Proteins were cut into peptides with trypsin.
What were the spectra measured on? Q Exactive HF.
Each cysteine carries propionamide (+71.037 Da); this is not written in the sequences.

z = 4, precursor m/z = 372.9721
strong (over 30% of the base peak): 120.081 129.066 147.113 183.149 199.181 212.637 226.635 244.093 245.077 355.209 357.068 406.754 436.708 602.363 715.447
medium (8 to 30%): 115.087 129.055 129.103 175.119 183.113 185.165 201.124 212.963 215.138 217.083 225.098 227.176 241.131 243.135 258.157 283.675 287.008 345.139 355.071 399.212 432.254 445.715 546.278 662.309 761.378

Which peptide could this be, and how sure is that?
TRPPPQPLGELKR
Probability: 99%
Other candidates: none

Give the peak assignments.
175.119 y1+, 602.363 y5+, 715.447 y6+, 406.754 y7++, 258.157 b2+, 355.209 b3+, 226.635 b4++, 241.131 b2-NH3+

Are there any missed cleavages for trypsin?
Missed cleavage count: 1; located after K12.

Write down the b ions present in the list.
b2, b3 and b4.